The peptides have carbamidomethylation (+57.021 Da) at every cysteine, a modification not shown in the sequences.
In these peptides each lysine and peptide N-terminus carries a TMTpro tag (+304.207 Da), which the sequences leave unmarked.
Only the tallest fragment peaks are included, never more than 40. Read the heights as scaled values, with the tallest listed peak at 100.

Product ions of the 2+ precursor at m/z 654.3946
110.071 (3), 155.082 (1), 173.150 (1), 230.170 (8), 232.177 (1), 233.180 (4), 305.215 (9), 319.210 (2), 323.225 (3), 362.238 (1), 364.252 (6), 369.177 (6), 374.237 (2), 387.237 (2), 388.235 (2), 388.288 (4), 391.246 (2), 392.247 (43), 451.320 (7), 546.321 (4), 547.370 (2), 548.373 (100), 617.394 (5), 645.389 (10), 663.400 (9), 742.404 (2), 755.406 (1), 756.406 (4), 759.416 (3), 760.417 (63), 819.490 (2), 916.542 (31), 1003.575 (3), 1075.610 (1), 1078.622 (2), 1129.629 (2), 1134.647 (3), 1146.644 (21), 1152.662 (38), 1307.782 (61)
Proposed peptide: SPGVDPK
Match confidence: 0.99
Mods: only the fixed ones
Theoretical neutral mass: 1306.7742 Da
Species: Rattus norvegicus
Order taken from the database: none
Assignments: 155.082 internal PG; 305.215 intact tag; 364.252 a1; 369.177 internal PGVD; 392.247 b1; 451.320 y1; 546.321 b3; 548.373 y2; 617.394 a4; 645.389 b4; 663.400 y3; 742.404 b5-H2O; 760.417 b5; 819.490 y5; 916.542 y6; 1307.782 precursor

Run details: The sample material stems from Rattus norvegicus. The sample: material: hippocampus; time: young adult (8 weeks old at start); tmt mix: ethanol gavage and water gavage rats; fraction: 1. The digesting enzyme was trypsin. For these measurements the instrument was Q Exactive HF.